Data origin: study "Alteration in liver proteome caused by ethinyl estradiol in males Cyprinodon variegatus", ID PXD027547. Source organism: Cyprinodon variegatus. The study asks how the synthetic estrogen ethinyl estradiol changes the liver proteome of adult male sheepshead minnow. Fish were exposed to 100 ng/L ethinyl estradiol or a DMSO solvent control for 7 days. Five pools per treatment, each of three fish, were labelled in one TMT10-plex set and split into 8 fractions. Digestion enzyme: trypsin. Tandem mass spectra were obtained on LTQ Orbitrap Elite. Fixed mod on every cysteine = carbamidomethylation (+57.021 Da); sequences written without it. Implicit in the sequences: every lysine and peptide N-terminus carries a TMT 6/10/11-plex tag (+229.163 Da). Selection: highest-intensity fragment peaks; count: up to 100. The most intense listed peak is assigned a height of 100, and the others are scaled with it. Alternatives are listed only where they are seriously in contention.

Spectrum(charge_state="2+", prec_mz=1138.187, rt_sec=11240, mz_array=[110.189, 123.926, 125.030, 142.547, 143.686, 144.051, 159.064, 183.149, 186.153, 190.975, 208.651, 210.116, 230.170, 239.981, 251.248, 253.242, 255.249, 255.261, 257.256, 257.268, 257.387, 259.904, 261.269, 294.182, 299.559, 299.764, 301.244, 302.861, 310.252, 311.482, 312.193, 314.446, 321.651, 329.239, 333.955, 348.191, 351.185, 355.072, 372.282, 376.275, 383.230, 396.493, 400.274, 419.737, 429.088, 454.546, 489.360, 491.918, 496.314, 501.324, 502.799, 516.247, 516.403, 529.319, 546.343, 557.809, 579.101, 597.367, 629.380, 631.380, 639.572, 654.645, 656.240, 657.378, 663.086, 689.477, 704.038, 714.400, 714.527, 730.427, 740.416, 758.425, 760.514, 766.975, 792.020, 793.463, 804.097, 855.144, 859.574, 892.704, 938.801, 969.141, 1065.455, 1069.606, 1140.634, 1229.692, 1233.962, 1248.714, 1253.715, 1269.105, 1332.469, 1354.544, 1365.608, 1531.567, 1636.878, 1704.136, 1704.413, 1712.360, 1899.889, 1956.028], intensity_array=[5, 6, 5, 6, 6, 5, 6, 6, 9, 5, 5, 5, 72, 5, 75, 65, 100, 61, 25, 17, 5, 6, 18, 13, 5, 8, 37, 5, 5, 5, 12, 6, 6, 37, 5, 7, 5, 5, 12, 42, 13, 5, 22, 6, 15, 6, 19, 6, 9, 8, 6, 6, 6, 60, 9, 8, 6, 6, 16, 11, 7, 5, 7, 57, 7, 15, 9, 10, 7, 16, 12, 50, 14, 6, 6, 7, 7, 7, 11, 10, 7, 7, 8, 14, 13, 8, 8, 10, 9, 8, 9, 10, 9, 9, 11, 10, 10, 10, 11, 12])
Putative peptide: VAEQTPLTALYVASLIK
Assignment confidence: 0.99
Modifications: only the fixed ones
Chemical formula: C100[13C]8H181N21[15N]2O29
Theoretical neutral mass: 2274.3605 Da
Explained intensity: 41%
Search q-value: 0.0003
Protein: aldehyde dehydrogenase (NAD(+)) (A0A3Q2D3U8)
Location: 210-226
Order not fixed by the main ion series: P6-T8, S14-L15
Matched peaks: 376.275 -> y1; 489.360 -> y2; 689.477 -> y4; 760.514 -> y5; 859.574 -> y6; 329.239 -> b1; 400.274 -> b2; 529.319 -> b3; 657.378 -> b4; 758.425 -> b5; 1069.606 -> b8; 1140.634 -> b9; 1253.715 -> b10; 740.416 -> b5-H2O; 301.244 -> a1; 372.282 -> a2; 501.324 -> a3; 629.380 -> a4; 730.427 -> a5; 294.182 -> int. TPL-H2O; 312.193 -> int. TPL; 348.191 -> int. ALY; 383.230 -> int. PLTA; 496.314 -> int. PLTAL; 230.170 -> intact tag